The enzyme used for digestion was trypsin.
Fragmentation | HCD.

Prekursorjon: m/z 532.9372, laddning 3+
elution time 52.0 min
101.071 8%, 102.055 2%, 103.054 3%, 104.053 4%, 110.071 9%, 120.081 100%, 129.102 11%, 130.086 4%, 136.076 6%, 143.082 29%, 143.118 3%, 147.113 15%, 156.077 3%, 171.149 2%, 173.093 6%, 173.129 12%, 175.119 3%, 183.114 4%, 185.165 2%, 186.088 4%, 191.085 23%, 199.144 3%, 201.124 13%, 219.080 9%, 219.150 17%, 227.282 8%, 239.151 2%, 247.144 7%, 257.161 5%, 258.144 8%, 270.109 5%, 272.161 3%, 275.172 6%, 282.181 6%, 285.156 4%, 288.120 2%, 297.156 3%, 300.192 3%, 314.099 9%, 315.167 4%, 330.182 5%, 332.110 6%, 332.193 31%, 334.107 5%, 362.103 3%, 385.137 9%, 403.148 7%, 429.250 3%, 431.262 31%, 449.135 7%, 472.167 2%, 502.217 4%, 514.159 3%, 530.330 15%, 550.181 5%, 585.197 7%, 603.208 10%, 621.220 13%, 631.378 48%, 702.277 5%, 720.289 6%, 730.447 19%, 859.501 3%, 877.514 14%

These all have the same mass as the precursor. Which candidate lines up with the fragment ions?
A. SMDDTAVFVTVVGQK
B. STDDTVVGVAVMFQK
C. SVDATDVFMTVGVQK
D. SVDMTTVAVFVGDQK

The answer is A. A count of matched b and y ions gives 14 for A, 2 for B, 5 for C and 2 for D.

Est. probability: 0.99
Peaks accounted for: 101.071 [immonium Q]; 104.053 [immonium M]; 120.081 [immonium F]; 129.102 [y1-H2O]; 130.086 [y1-NH3]; 147.113 [y1]; 171.149 [internal-VV-CO]; 173.093 [internal-TA]; 173.129 [internal-VT-CO]; 183.114 [internal-VT-H2O]; 186.088 [internal-GQ]; 191.085 [a2]; 199.144 [internal-VV]; 201.124 [internal-VT]; 219.080 [b2]; 219.150 [internal-VF-CO]; 247.144 [internal-VF]; 257.161 [y2-H2O]; 258.144 [y2-NH3]; 270.109 [internal-DTA-H2O]; 272.161 [internal-TAV]; 275.172 [y2]; 282.181 [internal-VTV-H2O]; 285.156 [internal-VGQ]; 288.120 [internal-DTA]; 300.192 [internal-VTV]; 314.099 [internal-DDT-H2O]; 315.167 [y3-NH3]; 332.110 [internal-DDT]; 332.193 [y3]; 334.107 [b3]; 362.103 [internal-MDD]; 403.148 [internal-DDTA]; 431.262 [y4]; 449.135 [b4]; 530.330 [y5]; 550.181 [b5]; 603.208 [b6-H2O]; 621.220 [b6]; 631.378 [y6]; 702.277 [b7-H2O]; 720.289 [b7]; 730.447 [y7]; 859.501 [y8-H2O]; 877.514 [y8]